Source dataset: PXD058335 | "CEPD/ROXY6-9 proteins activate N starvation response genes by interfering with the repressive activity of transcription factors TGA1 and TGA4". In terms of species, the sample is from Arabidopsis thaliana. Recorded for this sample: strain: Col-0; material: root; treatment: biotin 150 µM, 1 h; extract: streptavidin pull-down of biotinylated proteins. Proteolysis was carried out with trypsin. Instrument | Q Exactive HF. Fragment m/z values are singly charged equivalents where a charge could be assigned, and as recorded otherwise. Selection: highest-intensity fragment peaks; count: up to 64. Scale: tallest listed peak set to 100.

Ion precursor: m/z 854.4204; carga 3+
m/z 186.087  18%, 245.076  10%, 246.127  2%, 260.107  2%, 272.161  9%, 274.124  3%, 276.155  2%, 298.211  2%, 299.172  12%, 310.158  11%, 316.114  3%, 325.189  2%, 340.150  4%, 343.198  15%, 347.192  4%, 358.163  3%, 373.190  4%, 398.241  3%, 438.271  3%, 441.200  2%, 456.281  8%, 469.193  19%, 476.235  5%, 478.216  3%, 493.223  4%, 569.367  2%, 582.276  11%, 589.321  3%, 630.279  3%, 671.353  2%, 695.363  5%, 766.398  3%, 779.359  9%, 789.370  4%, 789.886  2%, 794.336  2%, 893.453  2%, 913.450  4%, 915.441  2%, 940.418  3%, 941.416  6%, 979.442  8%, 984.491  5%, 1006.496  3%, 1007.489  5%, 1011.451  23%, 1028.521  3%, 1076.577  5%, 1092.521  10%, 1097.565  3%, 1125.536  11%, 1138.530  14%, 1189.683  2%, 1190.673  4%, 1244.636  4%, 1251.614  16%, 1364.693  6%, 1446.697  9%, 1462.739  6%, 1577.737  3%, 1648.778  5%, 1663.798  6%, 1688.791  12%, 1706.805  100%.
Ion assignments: b2 (186.087); y2 (276.155); b3 (299.172); y3 (347.192); b4 (398.241); y4 (476.235); y5 (589.321); b6 (671.353); y11++ (789.370); b14-H2O++ (913.450); y8-CH4SO (915.441); y8 (979.442); y9-CH4SO (1028.521); y9 (1092.521); y10 (1446.697); y11 (1577.737); y12 (1648.778)
Best match: GQIVC[+57.0215]IIEAMK[+226.0776]LM[+15.9949]NEIEAEK, 0.90
Mods: carbamidomethylation on C5, biotinylation on K11 and oxidation on M13
Chemical formula: C109H185N27O35S4
Precursor mass error: -0.6 ppm
Neutral mass: 2560.239 Da
Order not shown by the fragments: G1-Q2, C5-I6, I7-E8, M13-E15, E19-K20